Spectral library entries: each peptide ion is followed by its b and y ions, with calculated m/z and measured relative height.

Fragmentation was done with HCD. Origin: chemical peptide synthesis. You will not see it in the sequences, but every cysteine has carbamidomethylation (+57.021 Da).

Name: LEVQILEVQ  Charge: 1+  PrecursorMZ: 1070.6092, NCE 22
243.13 = 2 b2+
246.14 = 2 y2+
342.20 = 3 b3+
470.26 = 16 b4+
488.27 = 8 y4+
583.34 = 53 b5+
601.36 = 10 y5+
696.43 = 41 b6+
729.41 = 6 y6+
825.47 = 79 b7+
828.48 = 4 y7+
924.54 = 100 b8+

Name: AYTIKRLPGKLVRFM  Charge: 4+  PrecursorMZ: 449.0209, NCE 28
235.11 = 6 b2+
333.19 = 2 y5++
336.16 = 1 b3+
448.95 = 3 y11+++
453.23 = 3 y3+
474.28 = 2 y8++
486.64 = 8 y12+++
520.33 = 100 y13+++
548.68 = 1 b14+++
552.30 = 9 y4+
564.85 = 4 b10++
574.68 = 42 y14+++
608.87 = 1 y10++
665.38 = 6 y5+
672.92 = 14 y11++
729.46 = 4 y12++

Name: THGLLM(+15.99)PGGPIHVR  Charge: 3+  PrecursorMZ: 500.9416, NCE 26
175.12 = 7 y1+
206.13 = 4 y3++
239.11 = 43 b2+
261.66 = 2 b5++
274.19 = 6 y2+
296.14 = 6 b3+
311.20 = 21 y5++
335.17 = 33 b6++
339.71 = 12 y6++
368.22 = 2 y7++
383.70 = 4 b7++
409.22 = 8 b4+
411.25 = 12 y3+
412.21 = 13 b8++
416.74 = 78 y8++
440.72 = 6 b9++
490.26 = 12 y9++
522.30 = 48 b5+
524.33 = 4 y4+
546.80 = 5 y10++
603.34 = 2 y11++
614.32 = 5 b12++
621.38 = 35 y5+
631.86 = 51 y12++
663.85 = 1 b13++
669.34 = 48 b6+
678.40 = 37 y6+
700.39 = 2 y13++
735.43 = 18 y7+
823.41 = 3 b8+
832.48 = 100 y8+
880.43 = 8 b9+
979.51 = 2 y9+
1090.57 = 2 b11+

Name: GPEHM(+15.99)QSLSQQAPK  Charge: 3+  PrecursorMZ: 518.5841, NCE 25
147.11 = 2 y1+
155.08 = 3 b2+
244.17 = 19 y2+
284.12 = 1 b3+
286.16 = 2 y5++
315.20 = 8 y3+
329.68 = 11 y6++
348.64 = 5 b6++
386.22 = 5 y7++
392.16 = 26 b7++
421.18 = 2 b4+
429.74 = 1 y8++
443.26 = 9 y4+
448.70 = 17 b8++
492.22 = 7 b9++
556.25 = 3 b10++
567.28 = 2 y10++
568.22 = 3 b5+
571.32 = 17 y5+
620.27 = 4 b11++
635.81 = 4 y11++
655.79 = 5 b12++
658.35 = 100 y6+
696.28 = 5 b6+
700.34 = 7 y12++
771.44 = 21 y7+
783.31 = 12 b7+
858.47 = 7 y8+
896.39 = 5 b8+
983.43 = 1 b9+